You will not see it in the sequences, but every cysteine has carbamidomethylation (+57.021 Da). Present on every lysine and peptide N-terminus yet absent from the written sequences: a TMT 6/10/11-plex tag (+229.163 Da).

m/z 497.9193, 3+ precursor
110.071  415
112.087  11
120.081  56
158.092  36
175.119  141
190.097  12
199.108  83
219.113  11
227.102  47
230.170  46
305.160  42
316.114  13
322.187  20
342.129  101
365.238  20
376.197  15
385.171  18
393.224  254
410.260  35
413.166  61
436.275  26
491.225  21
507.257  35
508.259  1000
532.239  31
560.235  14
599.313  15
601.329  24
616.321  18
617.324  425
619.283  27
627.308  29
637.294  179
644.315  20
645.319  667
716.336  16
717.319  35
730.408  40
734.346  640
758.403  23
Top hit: YDHIPEDAFR (confident, 99%)
Modifications: only the fixed ones
Calculated mass: 1490.7357 Da
Precursor error: +0.3 ppm
Share of listed intensity explained: 95%
Protein's organism: Staphylococcus aureus
Stretches of unproven order: Y1-D2, E6-D7
Identified fragments: imm(H) 110.071, imm(R-NH3) 112.087, imm(F) 120.081, y1-NH3 158.092, y1 175.119, int PE-CO 199.108, int AF 219.113, int PE 227.102, tag ion 230.170, y2-NH3 305.160, int EDA 316.114, y2 322.187, int PED 342.129, a1 365.238, y3-NH3 376.197, y3 393.224, int PEDA 413.166, y4-NH3 491.225, b2 508.259, int PEDAF 560.235, a3 617.324, y5-H2O 619.283, b3-H2O 627.308, y5 637.294, b3 645.319, y6-H2O 716.336, y6-NH3 717.319, a4 730.408, y6 734.346, b4 758.403

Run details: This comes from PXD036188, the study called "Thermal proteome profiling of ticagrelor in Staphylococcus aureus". Species sampled: Staphylococcus aureus. Conditions of this sample: tmt mix: ticagrelor doses and temperatures (2D thermal proteome profiling). The protease used was trypsin. Instrument = Q Exactive.